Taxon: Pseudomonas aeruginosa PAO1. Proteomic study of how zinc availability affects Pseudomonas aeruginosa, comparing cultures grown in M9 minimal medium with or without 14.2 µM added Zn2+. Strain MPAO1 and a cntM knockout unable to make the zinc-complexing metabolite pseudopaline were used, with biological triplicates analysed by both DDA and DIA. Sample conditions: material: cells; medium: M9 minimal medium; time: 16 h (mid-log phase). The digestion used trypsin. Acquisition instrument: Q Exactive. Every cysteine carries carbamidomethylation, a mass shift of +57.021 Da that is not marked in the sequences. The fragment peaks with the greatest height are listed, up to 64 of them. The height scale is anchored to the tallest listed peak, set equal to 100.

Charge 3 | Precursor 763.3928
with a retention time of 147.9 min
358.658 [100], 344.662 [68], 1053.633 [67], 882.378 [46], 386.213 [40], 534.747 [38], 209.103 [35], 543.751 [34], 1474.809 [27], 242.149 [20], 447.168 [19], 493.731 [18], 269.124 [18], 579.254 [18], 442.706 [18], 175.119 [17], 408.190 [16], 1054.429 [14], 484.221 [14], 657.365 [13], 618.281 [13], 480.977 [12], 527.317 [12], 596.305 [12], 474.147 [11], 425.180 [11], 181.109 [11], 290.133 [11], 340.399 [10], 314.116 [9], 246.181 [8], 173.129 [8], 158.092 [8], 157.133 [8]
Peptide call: HASEPGHVSTTMPGNIVDVLVK, probability 90%
Elemental formula: C99H162N28O32S
Error: -2.8 ppm
Explained intensity: 49%
Bond coverage: 7 of 21
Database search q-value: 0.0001
Species: Pseudomonas aeruginosa
Observed mass: 2287.157 Da
Residues the ladder does not order: H1-A2, S3-E4, P5-G6, S9-M12, P13-L20, V21-K22
Fragment ions: y2+ (246.181), y10+ (1053.633), y10++ (527.317), b2+ (209.103), b4+ (425.180), b6+ (579.254), b6++ (290.133), b7++ (358.658), b8++ (408.190), b12++ (618.281), b9-H2O++ (442.706), b11-H2O++ (543.751), a2+ (181.109), PGN internal (269.124), PGNIVD internal (596.305)